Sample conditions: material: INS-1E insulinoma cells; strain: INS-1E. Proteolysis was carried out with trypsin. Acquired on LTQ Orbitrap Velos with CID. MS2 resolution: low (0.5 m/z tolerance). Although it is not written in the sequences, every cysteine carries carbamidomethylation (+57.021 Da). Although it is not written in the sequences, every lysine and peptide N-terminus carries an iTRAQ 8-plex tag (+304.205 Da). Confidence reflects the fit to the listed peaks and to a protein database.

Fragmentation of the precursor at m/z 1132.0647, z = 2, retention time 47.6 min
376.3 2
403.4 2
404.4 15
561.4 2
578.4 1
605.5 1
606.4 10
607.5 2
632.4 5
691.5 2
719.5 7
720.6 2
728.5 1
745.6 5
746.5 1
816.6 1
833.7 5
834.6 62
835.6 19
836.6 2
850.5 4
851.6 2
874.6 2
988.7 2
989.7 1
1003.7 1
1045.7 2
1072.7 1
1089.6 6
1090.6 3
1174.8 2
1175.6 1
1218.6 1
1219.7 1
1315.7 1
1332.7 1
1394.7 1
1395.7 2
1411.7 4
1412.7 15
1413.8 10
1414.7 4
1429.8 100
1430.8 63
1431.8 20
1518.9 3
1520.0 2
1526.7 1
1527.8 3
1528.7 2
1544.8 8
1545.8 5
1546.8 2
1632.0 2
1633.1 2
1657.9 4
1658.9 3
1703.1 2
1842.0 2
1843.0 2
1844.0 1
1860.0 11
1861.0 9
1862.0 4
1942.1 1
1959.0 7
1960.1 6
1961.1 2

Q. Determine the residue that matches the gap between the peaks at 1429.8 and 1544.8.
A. Gap: 115.0 | Match: aspartate (D) | Residue mass: 115.0

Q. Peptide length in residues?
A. 17 residues.

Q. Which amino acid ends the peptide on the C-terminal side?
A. Arginine [R].

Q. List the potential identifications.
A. VW(ox)LDPNETNEIANANSR
Probability correct: 90%

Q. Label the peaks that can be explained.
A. 376.3: y(3) | 404.4: b(1) | 561.4: y(5) | 606.4: b(2) | 607.5: b(2) M+1 | 632.4: y(6) | 691.5: a(3) | 719.5: b(3) | 720.6: b(3) M+1 | 745.6: y(7) | 746.5: y(7) M+1 | 834.6: b(4) | 835.6: b(4) M+1 | 1089.6: y(10) | 1090.6: y(10) M+1 | 1411.7: y(13)-18 | 1412.7: y(13)-17 | 1413.8: y(13)-17 M+1 | 1429.8: y(13) | 1430.8: y(13) M+1 | 1518.9: b(10) | 1520.0: b(10) M+1 | 1527.8: y(14)-17 | 1528.7: y(14)-17 M+1 | 1544.8: y(14) | 1545.8: y(14) M+1 | 1632.0: b(11) | 1633.1: b(11) M+1 | 1657.9: y(15) | 1658.9: y(15) M+1 | 1703.1: b(12) | 1842.0: y(16)-18 | 1843.0: y(16)-17 | 1844.0: y(16)-17 M+1 | 1860.0: y(16) | 1861.0: y(16) M+1